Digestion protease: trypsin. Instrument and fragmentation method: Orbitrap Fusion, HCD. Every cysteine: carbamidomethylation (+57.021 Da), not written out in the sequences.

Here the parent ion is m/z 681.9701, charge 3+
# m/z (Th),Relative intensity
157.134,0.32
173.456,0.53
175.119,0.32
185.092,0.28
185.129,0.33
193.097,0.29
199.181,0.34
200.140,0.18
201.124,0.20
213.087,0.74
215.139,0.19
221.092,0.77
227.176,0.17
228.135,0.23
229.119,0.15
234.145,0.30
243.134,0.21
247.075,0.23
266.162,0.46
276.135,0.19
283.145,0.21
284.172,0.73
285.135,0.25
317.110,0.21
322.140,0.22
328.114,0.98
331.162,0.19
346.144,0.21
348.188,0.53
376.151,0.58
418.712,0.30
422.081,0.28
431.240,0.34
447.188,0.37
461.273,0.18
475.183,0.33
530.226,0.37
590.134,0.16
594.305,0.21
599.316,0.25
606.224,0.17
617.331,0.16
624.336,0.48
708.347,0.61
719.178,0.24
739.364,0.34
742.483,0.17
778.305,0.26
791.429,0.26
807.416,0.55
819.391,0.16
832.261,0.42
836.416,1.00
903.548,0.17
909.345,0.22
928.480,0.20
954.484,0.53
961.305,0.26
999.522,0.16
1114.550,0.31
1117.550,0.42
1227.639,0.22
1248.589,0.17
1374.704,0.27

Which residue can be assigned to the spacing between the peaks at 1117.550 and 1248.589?
Gap: 131.039 | Match: methionine (M) | Residue mass: 131.040

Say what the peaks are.
193.097: a2
221.092: b2
266.162: y2-H2O
284.172: y2
322.140: b3
328.114: internal PDD
431.240: y3
475.183: internal PDDF
594.305: y4
606.224: internal PDDFM
708.347: y5
778.305: b7-H2O
807.416: y6
909.345: b8-H2O
954.484: y7
1117.550: y8
1248.589: y9

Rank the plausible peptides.
* YGTPDDFMYFVNYFHK, 99%

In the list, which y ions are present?
y2, y3, y4, y5, y6, y7, y8 and y9.

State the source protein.
1,4-alpha-glucan branching enzyme GlgB (glgB, Q8RF62), residues 210 to 225.

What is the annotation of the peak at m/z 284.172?
The signal at m/z 284.172 corresponds to y2, namely the last 2 residues (HK), charge 1+.